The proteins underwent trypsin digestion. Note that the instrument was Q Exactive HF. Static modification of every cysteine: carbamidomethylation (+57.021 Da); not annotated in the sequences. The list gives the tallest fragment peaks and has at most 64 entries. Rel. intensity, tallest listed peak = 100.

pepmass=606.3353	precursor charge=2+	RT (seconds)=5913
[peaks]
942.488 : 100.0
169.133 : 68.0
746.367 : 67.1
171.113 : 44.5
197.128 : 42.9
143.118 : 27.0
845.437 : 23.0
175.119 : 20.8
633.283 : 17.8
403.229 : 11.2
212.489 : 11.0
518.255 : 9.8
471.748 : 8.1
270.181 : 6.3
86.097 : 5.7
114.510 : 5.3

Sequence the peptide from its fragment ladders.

The precursor sits at m/z 606.3353 with charge 2+, so the neutral mass is 1210.656 Da.

The y-ion series, read from the C-terminus, with a start of 19.018 (water plus a proton):
y1 175.119: +156.101 = R
y3 403.229: +228.110 = a gap that could be D + L/I, or E + V, or M + P
y4 518.255: +115.026 = D
y5 633.283: +115.028 = D
y6 746.367: +113.084 = L/I
y7 845.437: +99.070 = V
y8 942.488: +97.051 = P
Whole peptide (MH+) minus the last y ion: 269.18 = a gap that could be L/I + R

b ladder as read from the N-terminus, with a proton (1.007) as the base:
b2 171.113: +170.106 = a gap that could be A + V, or G + L/I
b3 270.181: +99.068 = V

What the steps support is [170.106 Da]VPVLDD[228.110 Da]R; they leave the rest open. L = Leu or Ile.

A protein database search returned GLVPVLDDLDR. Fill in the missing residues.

- GL: calculated 170.106, observed 170.106
- LD: calculated 228.111, observed 228.110
Peptide mass: 1210.656 Da (calculated).

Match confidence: 0.99
Peak labels: y8 = 942.488, int(VP-CO) = 169.133, y6 = 746.367, b2 = 171.113, int(VP) = 197.128, a2 = 143.118, y7 = 845.437, y1 = 175.119, y5 = 633.283, y3 = 403.229, y4 = 518.255, y8^2 = 471.748, b3 = 270.181, immonium L/I = 86.097